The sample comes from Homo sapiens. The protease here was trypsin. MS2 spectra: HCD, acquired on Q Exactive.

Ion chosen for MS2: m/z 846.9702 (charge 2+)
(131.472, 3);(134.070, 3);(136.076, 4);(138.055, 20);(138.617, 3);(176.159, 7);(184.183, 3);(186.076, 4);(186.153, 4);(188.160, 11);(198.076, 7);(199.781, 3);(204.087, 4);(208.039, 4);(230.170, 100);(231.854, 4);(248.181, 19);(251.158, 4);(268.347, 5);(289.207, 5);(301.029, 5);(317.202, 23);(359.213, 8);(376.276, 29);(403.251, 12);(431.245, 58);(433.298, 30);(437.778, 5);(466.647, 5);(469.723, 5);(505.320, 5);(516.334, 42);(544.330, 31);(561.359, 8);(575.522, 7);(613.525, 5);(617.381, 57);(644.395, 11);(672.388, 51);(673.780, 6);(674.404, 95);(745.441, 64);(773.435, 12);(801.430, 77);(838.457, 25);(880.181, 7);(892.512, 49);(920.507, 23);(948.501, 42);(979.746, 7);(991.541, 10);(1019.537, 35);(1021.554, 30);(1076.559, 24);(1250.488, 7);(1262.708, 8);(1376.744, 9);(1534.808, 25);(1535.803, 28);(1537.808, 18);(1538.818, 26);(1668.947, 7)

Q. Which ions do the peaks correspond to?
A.
230.170 whole tag
674.404 y_5
801.430 b_5
745.441 y_6
431.245 b_2
617.381 y_4
672.388 b_4
892.512 y_7
948.501 b_6
516.334 a_3
1019.537 b_7
544.330 b_3
1021.554 y_8
433.298 y_2
376.276 y_1
838.457 precursor-NH3 2+
1076.559 b_8
920.507 a_6
317.202 b_1
403.251 a_2
773.435 a_5
644.395 a_4
991.541 a_7
1376.744 y_11
289.207 a_1

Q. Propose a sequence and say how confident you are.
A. (+229.16)-SNLQEFAGPSGK(+229.16) (high)

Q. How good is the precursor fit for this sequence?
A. Expected m/z 846.9697; deviation +0.6 ppm.

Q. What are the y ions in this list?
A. y1, y2, y4, y5, y6, y7, y8 and y11.

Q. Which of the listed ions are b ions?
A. b1, b2, b3, b4, b5, b6, b7 and b8.